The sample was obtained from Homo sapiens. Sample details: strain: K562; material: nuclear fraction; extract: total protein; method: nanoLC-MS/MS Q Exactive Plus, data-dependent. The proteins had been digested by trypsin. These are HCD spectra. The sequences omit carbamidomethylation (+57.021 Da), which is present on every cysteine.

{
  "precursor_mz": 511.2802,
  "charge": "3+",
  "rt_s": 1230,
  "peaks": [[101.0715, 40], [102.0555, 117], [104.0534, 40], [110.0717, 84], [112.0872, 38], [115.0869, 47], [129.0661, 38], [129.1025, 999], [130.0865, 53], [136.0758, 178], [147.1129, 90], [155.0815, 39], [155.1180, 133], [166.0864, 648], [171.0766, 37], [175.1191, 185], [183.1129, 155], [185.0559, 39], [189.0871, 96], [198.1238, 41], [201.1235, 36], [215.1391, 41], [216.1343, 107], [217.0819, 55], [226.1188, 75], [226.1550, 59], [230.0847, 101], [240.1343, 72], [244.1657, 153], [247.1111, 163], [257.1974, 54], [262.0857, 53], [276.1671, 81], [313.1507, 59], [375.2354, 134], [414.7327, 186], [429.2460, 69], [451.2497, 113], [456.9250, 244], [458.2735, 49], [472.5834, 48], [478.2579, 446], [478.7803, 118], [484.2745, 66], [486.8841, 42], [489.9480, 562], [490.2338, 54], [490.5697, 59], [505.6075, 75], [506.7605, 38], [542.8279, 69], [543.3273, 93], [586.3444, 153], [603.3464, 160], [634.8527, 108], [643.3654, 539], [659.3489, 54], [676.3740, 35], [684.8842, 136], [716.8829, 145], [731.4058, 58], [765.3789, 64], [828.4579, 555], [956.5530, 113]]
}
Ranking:
- VM[+15.9949]NSKKPQLDVTR - very strong
Mods: oxidation on M2
Error: -0.0 ppm
Intensity explained: 51%
Backbone bonds with an ion: 11 of 12
Organism: Homo sapiens
Peak identities: y1 175.1191, y2 276.1671, y3 375.2354, y5 603.3464, y6 731.4058, y7 828.4579, y7^2 414.7327, y8 956.5530, y8^2 478.7803, y9^2 542.8279, y10^2 586.3444, y11^2 643.3654, y11^3 429.2460, y12^2 716.8829, y12^3 478.2579, b2 247.1111, y11-17^2 634.8527, y12-64^2 684.8842, b2-64 183.1129, p-64^3 489.9480, p-17^3 505.6075, int. NSKK 458.2735, imm Q 101.0715, imm M 104.0534, imm R-17 112.0872, y9^2 iso1 543.3273